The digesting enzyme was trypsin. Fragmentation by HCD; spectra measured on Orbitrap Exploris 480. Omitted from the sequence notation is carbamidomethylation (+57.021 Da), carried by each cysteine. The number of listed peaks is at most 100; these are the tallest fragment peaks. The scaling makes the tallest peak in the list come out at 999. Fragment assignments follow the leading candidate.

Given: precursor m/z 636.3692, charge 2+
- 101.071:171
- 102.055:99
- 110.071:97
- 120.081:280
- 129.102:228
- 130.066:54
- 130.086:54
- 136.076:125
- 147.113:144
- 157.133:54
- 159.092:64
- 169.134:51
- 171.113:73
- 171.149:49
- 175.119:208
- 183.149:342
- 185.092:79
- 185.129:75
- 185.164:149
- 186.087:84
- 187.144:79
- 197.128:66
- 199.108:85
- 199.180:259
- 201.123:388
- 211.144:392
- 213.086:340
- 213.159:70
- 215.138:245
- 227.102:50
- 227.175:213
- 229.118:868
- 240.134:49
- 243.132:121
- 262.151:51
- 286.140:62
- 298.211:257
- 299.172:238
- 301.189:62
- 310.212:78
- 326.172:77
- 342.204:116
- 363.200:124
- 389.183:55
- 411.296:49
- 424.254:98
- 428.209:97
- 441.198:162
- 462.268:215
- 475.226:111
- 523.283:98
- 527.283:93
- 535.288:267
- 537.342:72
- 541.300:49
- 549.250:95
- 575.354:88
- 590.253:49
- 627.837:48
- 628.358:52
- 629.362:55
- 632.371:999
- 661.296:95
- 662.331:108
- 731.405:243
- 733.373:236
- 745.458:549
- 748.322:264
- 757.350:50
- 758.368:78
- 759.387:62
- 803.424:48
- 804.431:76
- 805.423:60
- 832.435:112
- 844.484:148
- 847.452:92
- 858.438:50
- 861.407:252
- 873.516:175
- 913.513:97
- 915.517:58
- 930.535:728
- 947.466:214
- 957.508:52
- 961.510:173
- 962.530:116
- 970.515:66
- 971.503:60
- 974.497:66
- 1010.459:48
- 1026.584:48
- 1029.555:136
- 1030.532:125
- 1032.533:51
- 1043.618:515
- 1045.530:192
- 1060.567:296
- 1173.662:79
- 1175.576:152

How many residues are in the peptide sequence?
12 residues long.

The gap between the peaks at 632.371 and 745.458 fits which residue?
Gap of 113.087 observed, consistent with residue mass 113.084 for leucine or isoleucine (L/I).

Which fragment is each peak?
y1 = 175.119, y2 = 262.151, y3 = 363.200, y4 = 462.268, y5 = 575.354, y6 = 632.371, y7 = 745.458, y8 = 873.516, y9 = 930.535, y10 = 1043.618, b2 = 229.118, b3 = 342.204, b5 = 527.283, y9-17 = 913.513, y10-17 = 1026.584, a2 = 201.123, internal-LGQ = 299.172, immonium Q = 101.071, immonium E = 102.055

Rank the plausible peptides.
VELGQIGIVTSR, probability 0.99

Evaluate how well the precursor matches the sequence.
The theoretical value, m/z 636.3695, yields a relative error of -0.5 ppm.